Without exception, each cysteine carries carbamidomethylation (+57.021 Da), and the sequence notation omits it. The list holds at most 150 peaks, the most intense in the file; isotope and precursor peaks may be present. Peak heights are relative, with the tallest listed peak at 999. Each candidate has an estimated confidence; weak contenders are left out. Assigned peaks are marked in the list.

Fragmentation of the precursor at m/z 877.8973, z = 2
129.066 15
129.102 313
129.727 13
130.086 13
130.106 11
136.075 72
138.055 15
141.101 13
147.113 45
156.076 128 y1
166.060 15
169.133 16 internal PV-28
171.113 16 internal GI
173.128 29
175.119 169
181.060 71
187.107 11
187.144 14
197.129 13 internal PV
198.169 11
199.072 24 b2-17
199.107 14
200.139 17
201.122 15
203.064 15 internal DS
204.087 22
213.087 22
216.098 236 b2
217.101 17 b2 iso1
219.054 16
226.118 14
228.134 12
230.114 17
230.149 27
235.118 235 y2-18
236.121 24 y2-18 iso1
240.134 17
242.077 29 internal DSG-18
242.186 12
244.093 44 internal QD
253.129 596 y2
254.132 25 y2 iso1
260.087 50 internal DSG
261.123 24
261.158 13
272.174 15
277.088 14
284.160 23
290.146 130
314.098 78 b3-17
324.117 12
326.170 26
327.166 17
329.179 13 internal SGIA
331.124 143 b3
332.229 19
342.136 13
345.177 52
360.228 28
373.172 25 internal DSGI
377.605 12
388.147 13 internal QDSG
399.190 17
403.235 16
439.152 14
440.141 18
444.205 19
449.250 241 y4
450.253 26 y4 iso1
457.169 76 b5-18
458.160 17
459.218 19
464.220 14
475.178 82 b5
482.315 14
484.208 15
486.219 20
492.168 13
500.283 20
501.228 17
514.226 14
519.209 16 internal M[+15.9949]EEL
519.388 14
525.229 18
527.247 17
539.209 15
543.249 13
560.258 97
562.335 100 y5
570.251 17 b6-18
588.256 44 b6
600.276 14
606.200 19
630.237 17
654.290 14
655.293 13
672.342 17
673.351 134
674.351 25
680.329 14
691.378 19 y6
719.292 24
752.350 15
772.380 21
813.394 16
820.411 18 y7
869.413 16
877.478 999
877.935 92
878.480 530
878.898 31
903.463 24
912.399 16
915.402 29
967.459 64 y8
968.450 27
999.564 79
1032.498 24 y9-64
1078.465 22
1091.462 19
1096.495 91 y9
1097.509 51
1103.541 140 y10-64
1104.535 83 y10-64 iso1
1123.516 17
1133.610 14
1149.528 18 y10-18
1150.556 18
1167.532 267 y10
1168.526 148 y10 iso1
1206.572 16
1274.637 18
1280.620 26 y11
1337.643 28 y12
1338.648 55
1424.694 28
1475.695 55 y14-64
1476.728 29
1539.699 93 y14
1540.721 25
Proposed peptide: SQDSGIAEM[+15.9949]EELPVPH (99%)
PTMs: oxidation on M9 | Elemental formula: C73H115N19O29S | Precursor mass error: -1.6 ppm | Bonds covered: 13 of 15 | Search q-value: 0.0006 | Protein: Phytanoyl-CoA hydroxylase-interacting protein-like (Phyhipl, Q8BGT8) | Precursor neutral mass: 1753.780 Da | Order not shown by the fragments: S1-Q2, P13-V14

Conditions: Organism of origin: Mus musculus. The sample: material: whole brain; genotype: wild type (Grb2 fl/fl control). Proteins were proteolysed with trypsin. Data were collected with HCD fragmentation on Q Exactive Plus.